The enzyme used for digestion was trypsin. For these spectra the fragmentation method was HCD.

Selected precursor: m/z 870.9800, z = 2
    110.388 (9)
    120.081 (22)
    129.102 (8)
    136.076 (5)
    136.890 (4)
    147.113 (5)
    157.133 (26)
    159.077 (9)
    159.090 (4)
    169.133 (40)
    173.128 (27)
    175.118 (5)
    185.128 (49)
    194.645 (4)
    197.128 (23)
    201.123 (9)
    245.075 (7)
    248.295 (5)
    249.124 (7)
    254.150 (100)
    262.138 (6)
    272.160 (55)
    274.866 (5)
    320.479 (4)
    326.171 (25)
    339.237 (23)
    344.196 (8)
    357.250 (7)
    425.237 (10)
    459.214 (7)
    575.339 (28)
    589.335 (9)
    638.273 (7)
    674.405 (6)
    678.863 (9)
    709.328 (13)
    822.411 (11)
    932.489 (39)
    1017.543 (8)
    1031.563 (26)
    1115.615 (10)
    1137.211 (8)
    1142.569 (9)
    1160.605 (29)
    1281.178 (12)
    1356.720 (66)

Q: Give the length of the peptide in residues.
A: Its length is 16 residues.

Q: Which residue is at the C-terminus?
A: K, that is, lysine.

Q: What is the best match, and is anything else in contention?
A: IASLPVEVQ(deam)EVSLLDK (confidence 0.99)

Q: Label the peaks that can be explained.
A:
  147.11 y1
  262.14 y2
  575.34 y5
  674.41 y6
  932.49 y8
  1031.56 y9
  1160.61 y10
  1356.72 y12
  678.86 y12²⁺
  185.13 b2
  272.16 b3
  129.10 y1-H2O
  254.15 b3-H2O
  157.13 a2
  159.08 int. AS
  169.13 int. PV-CO
  173.13 int. SL-CO
  197.13 int. PV
  201.12 int. SL
  326.17 int. PVE
  425.24 int. PVEV

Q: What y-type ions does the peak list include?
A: y1, y2, y5, y6, y8, y9, y10 and y12.

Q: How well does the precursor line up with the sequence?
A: The theoretical value, m/z 870.9851, yields a relative error of -5.9 ppm.